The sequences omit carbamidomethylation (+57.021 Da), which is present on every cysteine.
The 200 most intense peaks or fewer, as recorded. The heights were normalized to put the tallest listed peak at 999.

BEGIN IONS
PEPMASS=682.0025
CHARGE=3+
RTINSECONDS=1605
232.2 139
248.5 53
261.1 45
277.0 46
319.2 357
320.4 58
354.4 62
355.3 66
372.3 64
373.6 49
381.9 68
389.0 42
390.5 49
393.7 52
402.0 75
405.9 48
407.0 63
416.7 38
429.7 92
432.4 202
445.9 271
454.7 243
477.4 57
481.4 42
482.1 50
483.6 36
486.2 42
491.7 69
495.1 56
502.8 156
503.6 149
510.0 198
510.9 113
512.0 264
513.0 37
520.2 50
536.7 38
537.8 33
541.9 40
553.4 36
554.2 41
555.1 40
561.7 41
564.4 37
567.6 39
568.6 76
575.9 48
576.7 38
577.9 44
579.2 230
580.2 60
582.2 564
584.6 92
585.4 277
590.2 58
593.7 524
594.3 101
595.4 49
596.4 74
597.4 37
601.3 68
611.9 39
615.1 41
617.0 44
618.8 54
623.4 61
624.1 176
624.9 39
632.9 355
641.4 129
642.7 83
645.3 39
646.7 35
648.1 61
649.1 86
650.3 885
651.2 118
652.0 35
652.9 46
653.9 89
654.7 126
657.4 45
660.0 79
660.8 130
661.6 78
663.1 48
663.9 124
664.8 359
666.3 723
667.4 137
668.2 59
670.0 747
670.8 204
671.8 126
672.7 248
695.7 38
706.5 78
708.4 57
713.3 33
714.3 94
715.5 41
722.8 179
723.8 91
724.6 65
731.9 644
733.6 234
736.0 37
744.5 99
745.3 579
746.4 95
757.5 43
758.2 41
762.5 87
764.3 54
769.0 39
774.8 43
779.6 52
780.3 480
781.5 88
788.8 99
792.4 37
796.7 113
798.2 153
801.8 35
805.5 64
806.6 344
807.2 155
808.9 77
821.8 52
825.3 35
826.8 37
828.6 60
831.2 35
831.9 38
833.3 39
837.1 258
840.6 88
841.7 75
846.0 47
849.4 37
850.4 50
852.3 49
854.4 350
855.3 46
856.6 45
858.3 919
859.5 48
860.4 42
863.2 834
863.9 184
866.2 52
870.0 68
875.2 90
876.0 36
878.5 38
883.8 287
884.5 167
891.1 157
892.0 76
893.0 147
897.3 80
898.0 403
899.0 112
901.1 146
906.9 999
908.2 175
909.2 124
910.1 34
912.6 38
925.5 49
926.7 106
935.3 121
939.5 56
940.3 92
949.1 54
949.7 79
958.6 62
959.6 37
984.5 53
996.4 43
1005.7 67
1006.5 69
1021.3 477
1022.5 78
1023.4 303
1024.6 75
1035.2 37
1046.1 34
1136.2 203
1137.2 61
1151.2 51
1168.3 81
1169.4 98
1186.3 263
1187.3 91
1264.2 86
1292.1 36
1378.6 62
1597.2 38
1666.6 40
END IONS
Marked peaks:
y2 +GR: 232.2
y3 +S: 319.2
y5 +M(+15.99)L: 579.2
y6 +S: 666.3
y7 +N: 780.3
y8 +Q: 908.2
y8^2: 454.7
y9 +D: 1023.4
y9^2: 512.0
y10 +Y: 1186.3
y10^2: 593.7
y11^2 +L: 650.3
y12^2 +Y: 731.9
y13^2 +I: 788.8
y14^2 +P: 837.1
y15^2 +Q: 901.1
b5: 582.2
b6 +Y: 745.3
b7 +L: 858.3
b7^2: 429.7
b8 +Y: 1021.3
b10^2 +DQ: 632.9
b11 +N: 1378.6
b12^2 +S: 733.6
b13^2 +M(+15.99): 806.6
b14^2 +L: 863.2
b15^2 +S: 906.9
b16^2 +G: 935.3
y12-H2O^2: 722.8
b14-H2O^2: 854.4
b15-H2O^2: 898.0
y5 M+1: 580.2
y6 M+1: 667.4
b6 M+1: 746.4
b7 M+1: 859.5
y8 M+1: 909.2
y10 M+1: 1187.3
Proposed sequence: KDQPIYLYDQNSM(+15.99)LSGR [0.99]
Formula: C88H138N24O30S; Calculated monoisotopic mass: 2042.9731 Da; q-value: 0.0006; Measured neutral mass: 2042.986 Da

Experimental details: In terms of species, the sample is from Trichococcus patagoniensis. The study examines cold adaptation in the psychrotolerant bacterium Trichococcus patagoniensis, which grows best at 30 °C but can grow below 0 °C and produces exopolysaccharide in the cold. Proteomes of cells grown at 0 °C and 30 °C were compared in quadruplicate cultures. Each sample was split into 4 gel slices, and the exopolysaccharide was characterised. Conditions of this sample: strain: DSM 18806T; material: cells; treatment: growth at 0 °C; extract: French press lysate, in-gel tryptic digest; fraction: gel slice d. The protease here was trypsin. Spectra were recorded on LTQ Orbitrap using CID fragmentation. Fragment masses are of low resolution, good to about 0.5 m/z.